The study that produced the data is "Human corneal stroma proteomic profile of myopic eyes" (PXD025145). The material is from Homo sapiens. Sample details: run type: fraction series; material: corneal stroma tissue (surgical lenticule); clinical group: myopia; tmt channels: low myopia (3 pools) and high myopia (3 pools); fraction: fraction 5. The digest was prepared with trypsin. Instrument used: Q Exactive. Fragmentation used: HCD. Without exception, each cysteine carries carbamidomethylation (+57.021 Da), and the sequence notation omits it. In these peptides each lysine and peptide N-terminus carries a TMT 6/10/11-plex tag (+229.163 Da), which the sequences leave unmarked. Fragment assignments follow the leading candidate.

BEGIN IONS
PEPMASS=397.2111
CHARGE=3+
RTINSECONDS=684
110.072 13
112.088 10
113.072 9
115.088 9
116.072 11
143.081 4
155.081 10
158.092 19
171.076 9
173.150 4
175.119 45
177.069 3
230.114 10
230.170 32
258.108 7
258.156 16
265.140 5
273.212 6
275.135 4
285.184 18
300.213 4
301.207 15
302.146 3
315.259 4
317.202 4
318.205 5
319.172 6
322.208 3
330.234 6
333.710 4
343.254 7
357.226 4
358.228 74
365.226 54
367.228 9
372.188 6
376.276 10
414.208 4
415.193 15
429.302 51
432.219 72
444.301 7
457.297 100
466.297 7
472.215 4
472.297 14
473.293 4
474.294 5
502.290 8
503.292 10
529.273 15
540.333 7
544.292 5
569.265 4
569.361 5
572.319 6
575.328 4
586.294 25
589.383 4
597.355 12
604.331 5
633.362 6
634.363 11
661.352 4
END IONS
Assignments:
112.088 → R-NH3 immonium
143.081 → int(P[+15.9949]G-CO)
155.081 → int(GP)
158.092 → y(1)-NH3
171.076 → int(P[+15.9949]G)
175.119 → y(1)
230.170 → cleaved tag
258.108 → int(P[+15.9949]GS)
265.140 → y(5)++
273.212 → a(1)
301.207 → b(1)
302.146 → y(3)-NH3
319.172 → y(3)
330.234 → a(2)
358.228 → b(2)
414.208 → y(4)-H2O
415.193 → y(4)-NH3
429.302 → a(3)
432.219 → y(4)
457.297 → b(3)
529.273 → y(5)
540.333 → b(4)-CH4SO
569.265 → y(6)-NH3
586.294 → y(6)
597.355 → b(5)-CH4SO
604.331 → b(4)
633.362 → a(5)
661.352 → b(5)
Matches:
- AGVM[+15.9949]GPP[+15.9949]GSR 0.90
Modified residues: oxidation on M4 and oxidation on P7; Matched intensity: 65%; Bond coverage: 8 of 9; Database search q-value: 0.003; Taxon: Homo sapiens; Measured neutral mass: 1188.611 Da; Order taken from the database: G8-S9